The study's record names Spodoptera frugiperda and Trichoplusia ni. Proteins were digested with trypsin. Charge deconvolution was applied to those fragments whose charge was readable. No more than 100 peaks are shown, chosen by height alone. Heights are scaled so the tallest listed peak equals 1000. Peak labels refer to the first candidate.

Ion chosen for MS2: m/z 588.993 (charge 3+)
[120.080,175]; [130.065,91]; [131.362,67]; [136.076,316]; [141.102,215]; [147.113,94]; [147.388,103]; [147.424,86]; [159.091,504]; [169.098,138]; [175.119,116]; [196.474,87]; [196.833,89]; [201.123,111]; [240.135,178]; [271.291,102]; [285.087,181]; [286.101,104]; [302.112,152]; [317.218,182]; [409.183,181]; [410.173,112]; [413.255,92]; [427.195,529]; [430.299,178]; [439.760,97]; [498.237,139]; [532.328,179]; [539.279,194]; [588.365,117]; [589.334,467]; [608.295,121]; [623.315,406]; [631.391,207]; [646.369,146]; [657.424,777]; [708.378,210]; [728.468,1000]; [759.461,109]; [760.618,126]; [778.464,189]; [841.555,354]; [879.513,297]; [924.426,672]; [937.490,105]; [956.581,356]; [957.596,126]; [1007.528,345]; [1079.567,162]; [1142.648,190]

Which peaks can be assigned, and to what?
{"147.11": "y1+", "317.22": "y3+", "430.30": "y4+", "657.42": "y6+", "728.47": "y7+", "841.56": "y8+", "956.58": "y9+", "1142.65": "y10+", "427.20": "b4+", "623.32": "b6+", "924.43": "b8+", "409.18": "b4-H2O+", "410.17": "b4-NH3+", "302.11": "internal-WD", "498.24": "internal-PVWD", "159.09": "imm. W"}

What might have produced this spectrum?
NPSQPVWDLANILGIK (near certain, 99%)

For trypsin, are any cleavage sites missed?
None were missed.

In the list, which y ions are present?
y1, y3, y4, y6, y7, y8, y9 and y10.